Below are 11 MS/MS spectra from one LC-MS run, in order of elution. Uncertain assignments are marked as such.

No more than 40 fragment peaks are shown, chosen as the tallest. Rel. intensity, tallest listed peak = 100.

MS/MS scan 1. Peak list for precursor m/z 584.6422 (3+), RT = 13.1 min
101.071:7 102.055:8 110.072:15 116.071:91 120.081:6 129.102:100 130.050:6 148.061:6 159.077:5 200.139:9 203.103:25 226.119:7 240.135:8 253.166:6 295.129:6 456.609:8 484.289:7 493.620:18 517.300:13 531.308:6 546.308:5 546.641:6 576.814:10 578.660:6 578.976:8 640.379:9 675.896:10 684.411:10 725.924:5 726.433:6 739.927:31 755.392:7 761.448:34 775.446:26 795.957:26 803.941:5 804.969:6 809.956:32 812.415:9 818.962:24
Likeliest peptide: KNIEDKADRKKMFE 90%
Mods: none | Precursor error: +0.7 ppm | Cleavages seen: 5 of 13 | Residues the ladder does not order: I3-D5, K6-M12
What each peak is: y1 +E at 148.061; y2 +F at 295.129; y9++ at 576.814; y12++ +IED at 755.392; y13++ +N at 812.415; y1-H2O at 130.050; b2-NH3 at 226.119; imm(E) at 102.055; imm(F) at 120.081

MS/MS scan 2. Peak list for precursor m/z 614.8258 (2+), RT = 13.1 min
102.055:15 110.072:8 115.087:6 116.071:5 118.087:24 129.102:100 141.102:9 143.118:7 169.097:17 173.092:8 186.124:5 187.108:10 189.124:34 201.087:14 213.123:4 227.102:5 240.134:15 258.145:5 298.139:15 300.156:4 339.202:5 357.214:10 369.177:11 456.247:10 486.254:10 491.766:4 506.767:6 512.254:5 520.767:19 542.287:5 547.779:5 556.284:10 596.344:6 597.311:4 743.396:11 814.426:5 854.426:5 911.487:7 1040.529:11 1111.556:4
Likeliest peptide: KEVKEEPAEAV 99%
Mods: none | Precursor error: +1.9 ppm | Cleavages seen: 6 of 10 | Residues the ladder does not order: K1-E2, K4-E6, P7-A8
What each peak is: y1 +V at 118.087; y2 +A at 189.124; y5 +PAE at 486.254; b2 +KE at 258.145; b3 +V at 357.214; b6 +KEE at 743.396; b8 +PA at 911.487; b8++ at 456.247; b9 +E at 1040.529; b9++ at 520.767; b10 +A at 1111.556; b10++ at 556.284; y3-H2O at 300.156; y8-H2O at 854.426; b2-H2O at 240.134; b3-H2O at 339.202; b5-H2O at 596.344; b9-NH3++ at 512.254; b10-NH3++ at 547.779; int PA-CO at 141.102; int PA at 169.097; int AE-CO at 173.092; int AE at 201.087; int EP at 227.102; int EPA at 298.139; int PAEA at 369.177; imm(E) at 102.055

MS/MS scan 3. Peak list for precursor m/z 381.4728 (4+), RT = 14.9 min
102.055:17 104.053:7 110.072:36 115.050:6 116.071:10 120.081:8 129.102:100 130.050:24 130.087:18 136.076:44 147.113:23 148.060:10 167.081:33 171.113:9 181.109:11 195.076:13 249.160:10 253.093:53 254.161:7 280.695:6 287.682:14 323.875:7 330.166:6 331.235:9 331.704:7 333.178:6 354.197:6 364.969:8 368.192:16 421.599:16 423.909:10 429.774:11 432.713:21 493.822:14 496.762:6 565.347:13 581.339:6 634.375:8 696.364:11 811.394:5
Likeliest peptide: EMYLKGKLVKKEG 90%
Mods: none | Precursor error: +2.1 ppm | Cleavages seen: 4 of 12 | Residues the ladder does not order: E1-M2, Y3-L4, G6-K10, K11-G13
What each peak is: y3 +KEG at 333.178; y8++ at 429.774; y9++ +K at 493.822; y11+++ +YL at 421.599; a1 at 102.055; imm(M) at 104.053; imm(Y) at 136.076

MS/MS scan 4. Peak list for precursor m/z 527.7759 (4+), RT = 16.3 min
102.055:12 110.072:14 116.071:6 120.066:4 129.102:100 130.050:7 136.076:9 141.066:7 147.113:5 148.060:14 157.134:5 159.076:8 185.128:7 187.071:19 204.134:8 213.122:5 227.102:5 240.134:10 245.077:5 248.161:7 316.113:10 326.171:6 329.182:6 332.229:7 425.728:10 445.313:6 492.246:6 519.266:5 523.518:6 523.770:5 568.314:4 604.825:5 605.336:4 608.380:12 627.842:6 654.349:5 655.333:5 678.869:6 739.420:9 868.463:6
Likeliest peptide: KEEDIHPRNPPKYDKIE 60%; or anything else 40%
What each peak is: y1 +E at 148.060; y11++ at 678.869; b16+++ at 654.349; y1-H2O at 130.050; b2-H2O at 240.134; parent-NH3++++ at 523.518; imm(E) at 102.055; imm(H) at 110.072; imm(Y) at 136.076; parent-NH3++++ isotope at 523.770

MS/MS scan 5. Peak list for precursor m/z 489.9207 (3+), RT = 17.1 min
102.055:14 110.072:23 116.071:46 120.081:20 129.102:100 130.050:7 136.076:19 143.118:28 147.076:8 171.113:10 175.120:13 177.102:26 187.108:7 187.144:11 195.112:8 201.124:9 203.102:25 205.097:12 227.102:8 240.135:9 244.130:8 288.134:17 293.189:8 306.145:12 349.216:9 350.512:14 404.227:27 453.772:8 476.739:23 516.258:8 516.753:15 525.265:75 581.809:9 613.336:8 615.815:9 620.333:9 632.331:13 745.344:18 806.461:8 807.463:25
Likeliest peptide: GFTLPPHNSRGER 99%
Mods: none | Precursor error: +1.6 ppm | Cleavages seen: 6 of 12 | Residues the ladder does not order: G1-F2, H7-E12
What each peak is: y1 +R at 175.120; y8++ at 476.739; y9++ +P at 525.265; y10++ +L at 581.809; y11++ +T at 632.331; b2 +GF at 205.097; b3 +T at 306.145; b6 +LPP at 613.336; y9-H2O++ at 516.258; y9-NH3++ at 516.753; b3-H2O at 288.134; a2 at 177.102; imm(E) at 102.055; imm(H) at 110.072; imm(F) at 120.081

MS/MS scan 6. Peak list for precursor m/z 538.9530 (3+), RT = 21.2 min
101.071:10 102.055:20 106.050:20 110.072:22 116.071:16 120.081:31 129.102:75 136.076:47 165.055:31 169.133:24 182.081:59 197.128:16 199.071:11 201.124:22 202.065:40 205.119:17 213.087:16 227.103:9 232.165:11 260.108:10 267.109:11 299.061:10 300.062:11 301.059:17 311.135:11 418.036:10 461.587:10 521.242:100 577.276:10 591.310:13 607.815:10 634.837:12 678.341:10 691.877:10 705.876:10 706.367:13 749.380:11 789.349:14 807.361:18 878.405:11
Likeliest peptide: VNHEKYDKSLPVVS 60%; or anything else 40%
What each peak is: y1 +S at 106.050; y2 +V at 205.119; b10++ at 607.815; b12++ +PV at 705.876; y13-H2O++ at 749.380; imm(E) at 102.055; imm(H) at 110.072; imm(Y) at 136.076

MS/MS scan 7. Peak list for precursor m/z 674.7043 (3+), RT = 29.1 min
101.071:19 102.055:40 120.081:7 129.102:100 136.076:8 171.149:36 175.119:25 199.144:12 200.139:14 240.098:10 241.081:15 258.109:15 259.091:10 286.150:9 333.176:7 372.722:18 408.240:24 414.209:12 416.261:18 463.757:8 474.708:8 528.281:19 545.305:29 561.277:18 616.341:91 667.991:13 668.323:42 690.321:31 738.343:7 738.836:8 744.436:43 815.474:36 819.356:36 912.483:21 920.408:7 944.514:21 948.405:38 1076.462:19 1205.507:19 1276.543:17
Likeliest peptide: VVDADEMYLKGKLVKKEG 60%; or anything else 40%
What each peak is: y3 +KEG at 333.176; y16++ at 912.483; b2 +VV at 199.144; a2 at 171.149; imm(E) at 102.055; imm(Y) at 136.076
Probably mixed in: REQFEEEQEAKAELQR (3+, m/z 674.00): y1 at 175.119; b2 at 286.150; b3 at 414.209; y3 at 416.261; y4 at 545.305; b4 at 561.277; y5 at 616.341; b5 at 690.321; y6 at 744.436; y7 at 815.474; y8 at 944.514; b7 at 948.405; b8 at 1076.462; b9 at 1205.507; b10 at 1276.543

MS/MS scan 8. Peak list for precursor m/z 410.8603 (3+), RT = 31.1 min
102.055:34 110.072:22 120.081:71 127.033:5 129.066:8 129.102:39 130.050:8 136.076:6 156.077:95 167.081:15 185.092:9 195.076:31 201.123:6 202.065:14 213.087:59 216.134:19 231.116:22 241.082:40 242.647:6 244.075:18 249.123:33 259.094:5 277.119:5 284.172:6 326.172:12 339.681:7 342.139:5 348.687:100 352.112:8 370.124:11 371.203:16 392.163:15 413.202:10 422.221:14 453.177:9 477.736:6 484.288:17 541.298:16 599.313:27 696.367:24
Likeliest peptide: EEEFPDLSKH 99%
Mods: none | Precursor error: +2.1 ppm | Cleavages seen: 8 of 9 | Residues the ladder does not order: none
What each peak is: y1 +H at 156.077; y2 +K at 284.172; y3 +S at 371.203; y4 +L at 484.288; y4++ at 242.647; y5 +D at 599.313; y6 +P at 696.367; y6++ at 348.687; y7++ +F at 422.221; b2 +EE at 259.094; y6-H2O++ at 339.681; y8-H2O++ at 477.736; b2-H2O at 241.082; b3-H2O at 370.124; a1 at 102.055; int PD-CO at 185.092; int LS at 201.123; int PD at 213.087; int SK at 216.134; int EF-CO at 249.123; int EF at 277.119; int PDL at 326.172; int PDLS at 413.202; int PDLSK at 541.298; imm(H) at 110.072; imm(F) at 120.081

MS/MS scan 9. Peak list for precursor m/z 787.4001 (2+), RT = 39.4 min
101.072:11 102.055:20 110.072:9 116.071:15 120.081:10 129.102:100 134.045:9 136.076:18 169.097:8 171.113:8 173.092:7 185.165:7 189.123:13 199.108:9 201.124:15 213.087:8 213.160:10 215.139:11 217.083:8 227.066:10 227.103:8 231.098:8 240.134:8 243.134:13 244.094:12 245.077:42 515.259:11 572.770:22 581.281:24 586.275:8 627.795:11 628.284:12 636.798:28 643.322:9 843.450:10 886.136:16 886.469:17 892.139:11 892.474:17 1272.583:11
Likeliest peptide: TPGKMQGSLEDQIVA 90%
Mods: none | Precursor error: +2.5 ppm | Cleavages seen: 6 of 14 | Residues the ladder does not order: T1-P2, G3-M5, G7-D11, V14-A15
What each peak is: y2 +VA at 189.123; b2 +TP at 199.108; b5 +GKM at 515.259; b6 +Q at 643.322; b11++ at 572.770; b12 +Q at 1272.583; b12++ at 636.798; b12-H2O++ at 627.795; b12-NH3++ at 628.284; a2 at 171.113; imm(Q) at 101.072; imm(E) at 102.055

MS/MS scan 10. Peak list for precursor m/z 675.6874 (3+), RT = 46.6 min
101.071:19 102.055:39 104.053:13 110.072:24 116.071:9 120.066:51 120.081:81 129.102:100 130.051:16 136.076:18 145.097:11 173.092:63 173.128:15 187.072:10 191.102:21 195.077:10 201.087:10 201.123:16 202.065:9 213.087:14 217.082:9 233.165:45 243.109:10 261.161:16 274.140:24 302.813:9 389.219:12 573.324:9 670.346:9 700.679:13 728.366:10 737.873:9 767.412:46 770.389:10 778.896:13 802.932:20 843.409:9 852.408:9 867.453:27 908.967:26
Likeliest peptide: FLQNFKAGARALTDAETAT 90%
Mods: none | Precursor error: +3.8 ppm | Cleavages seen: 7 of 18 | Residues the ladder does not order: F1-L2, N4-D14
What each peak is: y1 +T at 120.066; y2 +A at 191.102; b2 +FL at 261.161; b3 +Q at 389.219; b14++ at 767.412; b15++ +A at 802.932; b16++ +E at 867.453; y1-H2O at 102.055; y2-H2O at 173.092; y3-H2O at 274.140; b17-H2O++ at 908.967; a2 at 233.165; int DA at 187.072; int AE at 201.087; int TD at 217.082; int QN at 243.109; imm(Q) at 101.071; imm(F) at 120.081

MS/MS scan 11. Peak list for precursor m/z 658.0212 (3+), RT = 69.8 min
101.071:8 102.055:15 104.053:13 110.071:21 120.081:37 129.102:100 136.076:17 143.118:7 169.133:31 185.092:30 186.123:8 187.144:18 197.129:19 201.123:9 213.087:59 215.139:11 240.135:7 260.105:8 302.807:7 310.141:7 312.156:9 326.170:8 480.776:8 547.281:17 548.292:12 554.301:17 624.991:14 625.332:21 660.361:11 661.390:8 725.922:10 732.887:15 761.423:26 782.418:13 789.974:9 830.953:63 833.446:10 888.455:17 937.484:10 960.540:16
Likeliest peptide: VPDPVEEFVKATIISRDG 90%
Mods: none | Precursor error: +5.3 ppm | Cleavages seen: 9 of 17 | Residues the ladder does not order: E6-V9, K10-A11, I14-G18
What each peak is: y5 at 547.281; y6 +I at 660.361; y7 +T at 761.423; y9 +KA at 960.540; y9++ at 480.776; y13++ at 732.887; y14++ +V at 782.418; y15++ +P at 830.953; y15+++ at 554.301; y16++ +D at 888.455; y17+++ +P at 624.991; b2 +VP at 197.129; b3 +D at 312.156; a2 at 169.133; int PDP at 310.141; int PVE at 326.170; imm(E) at 102.055; imm(F) at 120.081; y17+++ isotope at 625.332

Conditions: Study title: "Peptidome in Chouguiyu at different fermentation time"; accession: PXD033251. Sample origin: Siniperca chuatsi. Recorded for this sample: material: fermented fish (Chouguiyu); treatment: spontaneous fermentation; time: 8 days fermentation; extract: peptide extract (0.01 M HCl, ethanol deproteinised). Enzyme: none (no digestion step). Precursors were fragmented using HCD; instrument: Q Exactive HF.